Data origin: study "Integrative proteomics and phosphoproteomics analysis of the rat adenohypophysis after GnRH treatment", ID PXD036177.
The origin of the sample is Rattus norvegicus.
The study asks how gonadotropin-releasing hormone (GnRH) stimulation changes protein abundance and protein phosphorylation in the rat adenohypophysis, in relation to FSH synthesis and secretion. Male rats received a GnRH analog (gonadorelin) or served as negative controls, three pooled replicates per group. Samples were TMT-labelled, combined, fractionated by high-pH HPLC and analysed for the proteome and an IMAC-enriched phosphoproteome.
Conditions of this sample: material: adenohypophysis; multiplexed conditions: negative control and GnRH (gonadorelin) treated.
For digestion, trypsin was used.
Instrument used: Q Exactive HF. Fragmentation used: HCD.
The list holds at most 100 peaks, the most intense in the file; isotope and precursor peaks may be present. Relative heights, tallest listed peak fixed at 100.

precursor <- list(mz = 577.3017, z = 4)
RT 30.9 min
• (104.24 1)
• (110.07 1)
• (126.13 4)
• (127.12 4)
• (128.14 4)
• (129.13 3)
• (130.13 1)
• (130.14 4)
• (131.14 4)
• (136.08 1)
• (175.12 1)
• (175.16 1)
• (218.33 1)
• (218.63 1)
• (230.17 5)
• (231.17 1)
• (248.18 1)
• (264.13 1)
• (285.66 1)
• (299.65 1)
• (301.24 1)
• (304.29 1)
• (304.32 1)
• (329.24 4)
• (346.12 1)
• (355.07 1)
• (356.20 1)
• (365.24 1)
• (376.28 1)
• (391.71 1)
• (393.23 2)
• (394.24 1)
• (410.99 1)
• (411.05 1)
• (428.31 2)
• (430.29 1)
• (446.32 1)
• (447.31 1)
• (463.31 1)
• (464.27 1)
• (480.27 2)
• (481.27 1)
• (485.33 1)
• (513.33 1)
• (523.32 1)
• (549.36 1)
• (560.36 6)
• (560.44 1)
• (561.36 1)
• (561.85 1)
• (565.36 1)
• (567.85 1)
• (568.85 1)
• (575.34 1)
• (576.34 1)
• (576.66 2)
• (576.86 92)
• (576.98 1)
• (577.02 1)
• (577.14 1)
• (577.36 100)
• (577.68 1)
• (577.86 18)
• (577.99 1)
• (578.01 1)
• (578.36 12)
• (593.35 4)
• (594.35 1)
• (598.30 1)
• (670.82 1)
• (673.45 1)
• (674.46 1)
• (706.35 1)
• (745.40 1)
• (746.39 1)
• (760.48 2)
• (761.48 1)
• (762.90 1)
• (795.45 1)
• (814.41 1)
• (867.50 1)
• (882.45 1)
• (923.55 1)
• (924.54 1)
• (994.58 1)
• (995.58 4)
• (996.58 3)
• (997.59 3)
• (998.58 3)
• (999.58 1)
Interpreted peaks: 230.17 = cleaved tag | 130.14 = reporter | 131.14 = reporter | 127.12 = reporter | 128.14 = reporter | 126.13 = reporter | 129.13 = reporter | 299.65 = b3++ | 264.13 = b2++ | 745.40 = y7 | 598.30 = b3 | 391.71 = b5++ | 110.07 = imm H | 706.35 = y13++ | 356.20 = b4++ | 175.12 = y1 | 231.17 = cleaved tag isotope | 670.82 = y12++ | 130.13 = reporter | 762.90 = y14++
Interpretation: (tmt)-HC(cam)ALALANC(cam)ALHGGQTVQR
Reliability: probable, 90%
Modifications: a TMT 6/10/11-plex tag on the N-terminus, carbamidomethylation on C2 and carbamidomethylation on C9 | Formula: C93[13C]4H161N32[15N]O28S2 | Monoisotopic mass: 2305.1735 Da | Precursor mass error: +1.8 ppm | Matched intensity: 11% | Backbone bonds with an ion: 8 of 18 | Source protein: NAD(+) hydrolase SARM1 (Sarm1, D3ZUM2) | Residues the ladder does not order: H1-C2, N8-H12, G13-Q18